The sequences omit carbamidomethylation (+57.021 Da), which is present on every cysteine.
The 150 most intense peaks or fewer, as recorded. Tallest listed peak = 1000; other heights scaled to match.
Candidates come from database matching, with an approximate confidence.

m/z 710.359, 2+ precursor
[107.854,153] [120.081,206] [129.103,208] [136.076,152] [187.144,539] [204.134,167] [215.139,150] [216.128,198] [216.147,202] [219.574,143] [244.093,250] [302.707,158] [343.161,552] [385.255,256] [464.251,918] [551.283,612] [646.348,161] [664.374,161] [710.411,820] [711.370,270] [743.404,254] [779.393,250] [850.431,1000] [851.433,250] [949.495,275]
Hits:
1. AGVDQVADISPYGK: 99%
Molecular formula: C62H98N16O22
Theoretical neutral mass: 1418.7042 Da
Bond coverage: 7 of 13
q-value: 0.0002
Residues whose order the peaks leave open: A1-D4, D8-I9, P11-Y12, G13-K14
Peak labels: y1-H2O (129.103), Y immonium (136.076), y2 (204.134), internal DQ (244.093), b4 (343.161), y4 (464.251), y5 (551.283), y7 (779.393), y8 (850.431), y8 isotope (851.433), y9 (949.495)

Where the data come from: Bead-beating extraction, short SDS-PAGE band, reduction and alkylation, trypsin digestion; nanoLC on C18, 60 min gradient, Q Exactive HF data-dependent top20. Sample conditions: organism: biofilm bacterial community (Sphingomonas, Caulobacter, Acidovorax); material: biofilm scraped from pool wall; setting: storage pool for radioactive materials in a nuclear facility. enzyme=trypsin. Note that the instrument was Q Exactive HF.